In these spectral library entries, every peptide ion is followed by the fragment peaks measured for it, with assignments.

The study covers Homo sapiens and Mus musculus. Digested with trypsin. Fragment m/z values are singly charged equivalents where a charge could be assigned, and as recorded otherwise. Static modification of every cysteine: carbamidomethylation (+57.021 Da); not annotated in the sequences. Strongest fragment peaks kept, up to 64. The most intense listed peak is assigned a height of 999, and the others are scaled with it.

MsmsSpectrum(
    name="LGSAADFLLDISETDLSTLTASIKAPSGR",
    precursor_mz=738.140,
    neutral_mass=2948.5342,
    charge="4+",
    mass_to_charge=[101.060, 109.065, 111.044, 111.080, 113.060, 115.075, 121.101, 123.042, 123.080, 125.059, 131.070, 137.058, 137.096, 139.075, 141.091, 155.106, 157.086, 163.034, 169.085, 193.121, 197.078, 201.123, 209.078, 211.094, 217.081, 267.120, 309.164, 321.165, 323.183, 325.161, 351.179, 353.192, 365.192, 379.170, 381.188, 391.171, 395.164, 395.204, 397.182, 409.177, 409.223, 416.222, 437.212, 444.259, 487.260, 662.309, 719.308, 740.381, 758.920, 775.396, 815.454, 886.495, 908.965, 987.537, 1003.499, 1031.535, 1032.055, 1201.686, 1288.715, 1401.796, 1517.819, 1617.863, 1746.908, 1833.953],
    i=[270, 195, 77, 325, 352, 426, 156, 266, 597, 159, 90, 94, 189, 181, 170, 94, 95, 96, 378, 78, 162, 166, 149, 95, 254, 82, 76, 157, 89, 95, 140, 213, 242, 196, 251, 215, 191, 157, 181, 145, 91, 178, 82, 192, 79, 203, 88, 86, 281, 158, 83, 78, 193, 149, 431, 80, 75, 176, 570, 264, 368, 844, 546, 999],
    ann=["", "", "", "", "", "", "", "", "", "", "", "", "", "", "", "", "", "", "", "", "", "", "", "", "", "", "", "", "", "", "", "", "", "", "", "", "", "", "", "", "", "y4", "", "", "y5", "b7", "", "", "y15^2+", "b8", "y8", "y9", "y18-NH3^2+", "y10", "b10", "y20^2+", "", "y12", "y13", "y14", "", "y16", "y17", "y18"]
)
Posterior probability: 99%